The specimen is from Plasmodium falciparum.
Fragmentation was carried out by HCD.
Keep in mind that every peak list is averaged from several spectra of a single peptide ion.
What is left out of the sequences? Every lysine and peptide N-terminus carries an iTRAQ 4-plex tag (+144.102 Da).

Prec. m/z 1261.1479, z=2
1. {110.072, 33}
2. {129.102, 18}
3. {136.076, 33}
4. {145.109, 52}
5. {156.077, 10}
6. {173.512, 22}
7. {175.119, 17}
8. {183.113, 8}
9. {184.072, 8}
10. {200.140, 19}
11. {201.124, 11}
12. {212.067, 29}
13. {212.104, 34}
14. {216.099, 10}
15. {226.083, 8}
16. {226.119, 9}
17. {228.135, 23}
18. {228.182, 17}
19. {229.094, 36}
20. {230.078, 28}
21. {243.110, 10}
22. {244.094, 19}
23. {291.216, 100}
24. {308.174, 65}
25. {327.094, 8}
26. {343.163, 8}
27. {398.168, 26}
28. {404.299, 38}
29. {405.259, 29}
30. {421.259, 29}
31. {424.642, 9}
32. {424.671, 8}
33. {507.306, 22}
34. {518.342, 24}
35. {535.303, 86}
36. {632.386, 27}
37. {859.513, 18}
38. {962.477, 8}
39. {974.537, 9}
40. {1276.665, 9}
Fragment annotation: 291.216 (y1 +K); 404.299 (y2 +I); 518.342 (y3 +N); 632.386 (y4 +N); 859.513 (y6 +NI); 974.537 (y7 +D); 1276.665 (y10 +SNT); 308.174 (b1 +Y); 421.259 (b2 +I); 535.303 (b3 +N); 507.306 (a3); 200.140 (int. IN-CO); 212.104 (int. NP); 216.099 (int. TN); 228.135 (int. IN); 229.094 (int. NN); 230.078 (int. DN); 343.163 (int. DNI); 136.076 (imm(Y)); 145.109 (intact tag)
Rank 1: YINPTNNGINSNTDNINNIK
Confidence in the match: 0.99
Other possibilities: none close
Mods: only the fixed ones
Molecular formula: C101[13C]6H173N31[15N]2O37
Calculated mass: 2520.2812 Da